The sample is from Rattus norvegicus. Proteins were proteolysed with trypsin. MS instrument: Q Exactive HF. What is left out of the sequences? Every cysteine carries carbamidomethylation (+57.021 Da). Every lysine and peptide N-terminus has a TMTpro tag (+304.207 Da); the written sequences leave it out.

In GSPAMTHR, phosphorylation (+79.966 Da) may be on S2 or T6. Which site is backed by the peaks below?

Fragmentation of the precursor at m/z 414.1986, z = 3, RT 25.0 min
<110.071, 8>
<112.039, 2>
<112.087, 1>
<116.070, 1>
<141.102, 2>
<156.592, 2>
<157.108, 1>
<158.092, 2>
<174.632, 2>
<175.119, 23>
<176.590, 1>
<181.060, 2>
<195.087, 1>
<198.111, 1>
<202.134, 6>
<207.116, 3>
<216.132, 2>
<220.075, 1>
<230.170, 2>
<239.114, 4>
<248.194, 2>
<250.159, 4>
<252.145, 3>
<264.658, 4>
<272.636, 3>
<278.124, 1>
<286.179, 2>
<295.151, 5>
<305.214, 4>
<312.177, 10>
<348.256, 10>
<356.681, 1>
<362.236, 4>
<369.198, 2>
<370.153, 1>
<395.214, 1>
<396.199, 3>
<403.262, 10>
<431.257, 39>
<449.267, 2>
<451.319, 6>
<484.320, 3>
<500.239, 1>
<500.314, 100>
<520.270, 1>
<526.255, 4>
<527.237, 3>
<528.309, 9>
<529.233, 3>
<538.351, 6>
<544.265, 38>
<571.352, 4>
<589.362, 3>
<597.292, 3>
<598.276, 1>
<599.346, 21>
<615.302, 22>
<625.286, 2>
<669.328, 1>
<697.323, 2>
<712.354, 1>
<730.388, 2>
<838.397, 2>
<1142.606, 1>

Result: site S2, GS[Phospho]PAMTHR. The site that agrees with y3++ at 207.116, y4 at 544.265 and y5 at 615.302 is S2 and not T6.

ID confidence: firm
Peak annotations: 110.071 imm(H), 112.087 imm(R-NH3), 156.592 y2++, 157.108 y1-H2O, 158.092 y1-NH3, 175.119 y1, 198.111 y3-H2O++, 207.116 y3++, 239.114 internal-TH, 272.636 y4++, 295.151 y2-NH3, 305.214 cleaved tag, 312.177 y2, 356.681 y6++, 362.236 b1, 370.153 internal-MTH, 395.214 y3-H2O, 396.199 y3-NH3, 431.257 b2-H3PO4, 526.255 y4-H2O, 527.237 y4-NH3, 528.309 b3-H3PO4, 529.233 b2, 544.265 y4, 597.292 y5-H2O, 598.276 y5-NH3, 599.346 b4-H3PO4, 615.302 y5, 669.328 a4, 697.323 b4, 712.354 y6, 730.388 b5-H3PO4